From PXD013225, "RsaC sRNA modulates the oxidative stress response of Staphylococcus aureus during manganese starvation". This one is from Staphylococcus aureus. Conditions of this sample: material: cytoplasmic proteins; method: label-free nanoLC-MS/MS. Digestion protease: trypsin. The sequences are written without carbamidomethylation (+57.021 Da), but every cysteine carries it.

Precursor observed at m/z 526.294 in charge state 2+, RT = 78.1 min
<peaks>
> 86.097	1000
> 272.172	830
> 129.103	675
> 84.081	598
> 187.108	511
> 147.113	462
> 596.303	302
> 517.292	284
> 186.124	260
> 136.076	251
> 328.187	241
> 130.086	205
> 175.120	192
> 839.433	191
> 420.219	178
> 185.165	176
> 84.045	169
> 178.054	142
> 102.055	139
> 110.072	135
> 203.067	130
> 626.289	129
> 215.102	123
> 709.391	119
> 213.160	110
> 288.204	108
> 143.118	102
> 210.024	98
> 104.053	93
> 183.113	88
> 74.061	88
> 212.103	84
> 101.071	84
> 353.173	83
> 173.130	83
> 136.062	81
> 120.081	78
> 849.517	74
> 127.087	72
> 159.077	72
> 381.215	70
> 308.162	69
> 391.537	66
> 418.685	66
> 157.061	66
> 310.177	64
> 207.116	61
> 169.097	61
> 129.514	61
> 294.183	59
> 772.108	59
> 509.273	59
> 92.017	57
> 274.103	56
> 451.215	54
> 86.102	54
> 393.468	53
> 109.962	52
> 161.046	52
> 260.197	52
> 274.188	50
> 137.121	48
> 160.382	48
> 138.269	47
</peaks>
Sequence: QTLISQSFK - 0.99
Modifications: none; Chemical formula: C47H78N12O15; Calculated mass: 1050.5710 Da; Share of listed intensity explained: 42%; Cleavages seen: 6 of 8; Observed mass: 1050.573 Da
Interpreted peaks:
| m/z | ion |
|---|---|
| 74.061 | immonium T |
| 84.045 | immonium Q-NH3 |
| 84.081 | immonium K-NH3 |
| 86.097 | immonium L/I |
| 101.071 | a1+ |
| 120.081 | immonium F |
| 129.103 | y1-H2O+ |
| 130.086 | y1-NH3+ |
| 147.113 | y1+ |
| 212.103 | b2-H2O+ |
| 294.183 | y2+ |
| 381.215 | y3+ |
| 509.273 | y4+ |
| 517.292 | prec-H2O++ |
| 596.303 | y5+ |
| 709.391 | y6+ |